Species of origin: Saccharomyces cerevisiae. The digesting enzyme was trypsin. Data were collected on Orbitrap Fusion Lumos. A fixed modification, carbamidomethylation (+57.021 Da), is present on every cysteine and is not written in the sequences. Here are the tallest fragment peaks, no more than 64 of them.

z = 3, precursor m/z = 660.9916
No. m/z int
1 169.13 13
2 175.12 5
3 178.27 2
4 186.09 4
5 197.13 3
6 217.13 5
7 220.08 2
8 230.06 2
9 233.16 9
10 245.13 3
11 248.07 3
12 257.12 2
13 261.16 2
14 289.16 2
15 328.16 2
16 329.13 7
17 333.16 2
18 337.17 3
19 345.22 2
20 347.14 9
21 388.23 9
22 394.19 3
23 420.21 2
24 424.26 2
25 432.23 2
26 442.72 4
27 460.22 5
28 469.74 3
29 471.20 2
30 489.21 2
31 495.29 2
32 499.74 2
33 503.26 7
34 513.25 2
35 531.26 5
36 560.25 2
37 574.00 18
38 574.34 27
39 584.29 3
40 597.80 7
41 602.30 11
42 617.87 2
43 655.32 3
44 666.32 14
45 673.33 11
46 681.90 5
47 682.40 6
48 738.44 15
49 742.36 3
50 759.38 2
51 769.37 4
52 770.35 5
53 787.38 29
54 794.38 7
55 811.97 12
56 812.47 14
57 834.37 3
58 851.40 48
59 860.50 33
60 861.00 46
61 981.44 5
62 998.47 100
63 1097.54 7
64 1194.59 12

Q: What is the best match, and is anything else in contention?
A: CSVIAAANPVFGQYDVNR (firm, 99%)

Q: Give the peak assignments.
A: 998.47 -> y(8); 851.40 -> y(7); 787.38 -> b(8); 666.32 -> y(5); 169.13 -> int(PV-CO); 1194.59 -> y(10); 602.30 -> b(6); 673.33 -> b(7); 347.14 -> b(3); 388.23 -> y(3); 329.13 -> b(3)-H2O; 1097.54 -> y(9); 503.26 -> y(4); 597.80 -> y(10) 2+; 794.38 -> y(6); 981.44 -> y(8)-NH3; 531.26 -> b(5); 770.35 -> b(8)-NH3; 175.12 -> y(1); 460.22 -> b(4); 769.37 -> b(8)-H2O; 186.09 -> int(AN); 197.13 -> int(PV); 248.07 -> b(2); 584.29 -> b(6)-H2O; 834.37 -> y(7)-NH3; 759.38 -> a(8); 333.16 -> int(FGQ); 289.16 -> y(2); 513.25 -> b(5)-H2O; 230.06 -> b(2)-H2O; 432.23 -> a(4); 220.08 -> a(2); 328.16 -> int(AAAN); 499.74 -> y(8) 2+; 257.12 -> int(AAN)

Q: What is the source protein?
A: DNA replication licensing factor MCM3 (MCM3, P24279), residues 510 to 527.